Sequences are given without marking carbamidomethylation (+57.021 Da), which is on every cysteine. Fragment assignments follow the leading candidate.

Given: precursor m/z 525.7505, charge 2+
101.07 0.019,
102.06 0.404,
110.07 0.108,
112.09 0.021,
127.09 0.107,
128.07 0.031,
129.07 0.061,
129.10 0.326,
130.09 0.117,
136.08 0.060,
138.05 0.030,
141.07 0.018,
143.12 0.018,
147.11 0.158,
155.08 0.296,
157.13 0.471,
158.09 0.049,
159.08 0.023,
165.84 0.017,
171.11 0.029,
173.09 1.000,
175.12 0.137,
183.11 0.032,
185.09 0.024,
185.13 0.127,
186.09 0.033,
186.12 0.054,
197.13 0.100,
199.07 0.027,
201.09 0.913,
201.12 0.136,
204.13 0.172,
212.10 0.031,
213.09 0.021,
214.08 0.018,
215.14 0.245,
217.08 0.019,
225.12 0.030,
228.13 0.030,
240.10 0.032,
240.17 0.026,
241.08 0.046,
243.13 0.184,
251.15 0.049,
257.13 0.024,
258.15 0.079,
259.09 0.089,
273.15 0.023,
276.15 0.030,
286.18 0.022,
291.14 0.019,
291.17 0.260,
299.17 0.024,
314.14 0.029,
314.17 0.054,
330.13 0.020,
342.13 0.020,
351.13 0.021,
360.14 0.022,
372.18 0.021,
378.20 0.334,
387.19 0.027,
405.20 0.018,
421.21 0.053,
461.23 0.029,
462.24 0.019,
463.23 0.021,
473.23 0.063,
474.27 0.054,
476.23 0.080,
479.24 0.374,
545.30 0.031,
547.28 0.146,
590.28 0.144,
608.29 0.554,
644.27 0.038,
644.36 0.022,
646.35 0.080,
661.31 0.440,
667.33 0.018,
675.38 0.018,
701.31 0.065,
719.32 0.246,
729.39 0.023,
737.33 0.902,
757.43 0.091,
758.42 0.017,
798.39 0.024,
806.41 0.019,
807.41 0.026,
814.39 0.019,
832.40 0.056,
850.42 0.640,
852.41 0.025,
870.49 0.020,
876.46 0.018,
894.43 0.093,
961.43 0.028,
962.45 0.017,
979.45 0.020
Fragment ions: immonium E (102.06), y1-H2O (129.10), y1-NH3 (130.09), y1 (147.11), a2 (173.09), y2-H2O (186.12), b2 (201.09), y2 (204.13), EI-CO internal (215.14), EI-H2O internal (225.12), EE-H2O internal (241.08), EI internal (243.13), EE internal (259.09), y3-H2O (273.15), a3 (286.18), y3 (291.17), b3 (314.17), EET-H2O internal (342.13), EET internal (360.14), y4 (378.20), y5-H2O (461.23), y5 (479.24), y6-H2O (590.28), y6 (608.29), y7-H2O (719.32), y7 (737.33), y8-H2O (832.40), y8 (850.42), y9 (979.45)
Interpretation: AEIEETSSGK (firm)
PTMs: none
Chemical formula: C42H71N11O20
Theoretical neutral mass: 1049.4877 Da
Error: -1.2 ppm
Intensity explained: 65%
Bond coverage: 9 of 9

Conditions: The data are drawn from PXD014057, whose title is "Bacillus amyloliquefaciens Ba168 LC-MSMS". The origin of the sample is Bacillus amyloliquefaciens. Protein digestion was performed with trypsin. What were the spectra measured on? Q Exactive.